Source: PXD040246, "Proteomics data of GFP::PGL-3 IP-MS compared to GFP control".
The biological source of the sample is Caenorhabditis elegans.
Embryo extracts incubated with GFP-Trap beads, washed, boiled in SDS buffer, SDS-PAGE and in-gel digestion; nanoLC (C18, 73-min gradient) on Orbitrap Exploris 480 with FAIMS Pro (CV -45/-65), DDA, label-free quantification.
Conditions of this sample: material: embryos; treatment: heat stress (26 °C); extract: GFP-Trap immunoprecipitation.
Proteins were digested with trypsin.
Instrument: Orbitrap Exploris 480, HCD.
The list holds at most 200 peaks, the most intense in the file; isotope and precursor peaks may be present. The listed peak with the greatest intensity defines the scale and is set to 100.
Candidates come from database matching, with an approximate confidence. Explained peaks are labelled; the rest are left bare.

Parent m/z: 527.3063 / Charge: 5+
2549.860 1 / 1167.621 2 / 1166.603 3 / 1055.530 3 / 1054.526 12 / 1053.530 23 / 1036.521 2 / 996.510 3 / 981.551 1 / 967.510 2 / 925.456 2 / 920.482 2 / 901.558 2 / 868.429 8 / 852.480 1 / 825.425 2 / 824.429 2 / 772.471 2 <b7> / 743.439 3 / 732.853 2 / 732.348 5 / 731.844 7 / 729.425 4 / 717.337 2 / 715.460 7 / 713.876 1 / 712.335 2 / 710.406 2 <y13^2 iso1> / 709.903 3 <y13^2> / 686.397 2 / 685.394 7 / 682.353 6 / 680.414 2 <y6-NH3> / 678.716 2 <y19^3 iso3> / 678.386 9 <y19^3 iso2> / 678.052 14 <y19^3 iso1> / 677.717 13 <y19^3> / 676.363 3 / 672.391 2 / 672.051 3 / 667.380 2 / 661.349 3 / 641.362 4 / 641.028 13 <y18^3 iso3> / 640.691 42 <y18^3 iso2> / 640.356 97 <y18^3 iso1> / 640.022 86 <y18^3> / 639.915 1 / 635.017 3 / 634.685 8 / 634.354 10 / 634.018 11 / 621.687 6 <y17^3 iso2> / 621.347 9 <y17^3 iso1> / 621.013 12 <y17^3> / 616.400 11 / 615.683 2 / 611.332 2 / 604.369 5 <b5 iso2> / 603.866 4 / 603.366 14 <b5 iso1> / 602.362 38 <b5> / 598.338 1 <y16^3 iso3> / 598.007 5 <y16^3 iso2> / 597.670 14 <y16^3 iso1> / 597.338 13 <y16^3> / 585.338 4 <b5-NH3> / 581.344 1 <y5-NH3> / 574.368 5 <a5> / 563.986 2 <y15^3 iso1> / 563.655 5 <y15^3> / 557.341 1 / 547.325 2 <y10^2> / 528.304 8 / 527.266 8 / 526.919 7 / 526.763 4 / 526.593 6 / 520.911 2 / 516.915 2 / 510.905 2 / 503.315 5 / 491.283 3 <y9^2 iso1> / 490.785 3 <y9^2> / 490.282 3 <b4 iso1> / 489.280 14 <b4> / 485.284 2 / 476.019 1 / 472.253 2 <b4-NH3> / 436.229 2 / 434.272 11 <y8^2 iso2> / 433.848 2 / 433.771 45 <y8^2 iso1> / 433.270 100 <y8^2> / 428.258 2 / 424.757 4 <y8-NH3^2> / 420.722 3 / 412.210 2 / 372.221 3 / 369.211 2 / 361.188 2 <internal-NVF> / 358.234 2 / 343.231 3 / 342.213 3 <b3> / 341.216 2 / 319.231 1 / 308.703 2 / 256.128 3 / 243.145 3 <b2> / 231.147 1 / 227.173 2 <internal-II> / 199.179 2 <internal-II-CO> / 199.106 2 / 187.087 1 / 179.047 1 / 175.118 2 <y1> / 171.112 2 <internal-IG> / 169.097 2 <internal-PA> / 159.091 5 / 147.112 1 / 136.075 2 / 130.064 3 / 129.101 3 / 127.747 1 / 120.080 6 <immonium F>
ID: KNVFIIGATNRPDIIDPAVLRPGR (prob. 0.99)
Monoisotopic mass: 2631.4973 Da
Intensity explained: 68%
Cleavages seen: 13 of 23
Observed mass: 2631.495 Da
Order not shown by the fragments: K1-N2, N10-R11, P12-I14, P17-G23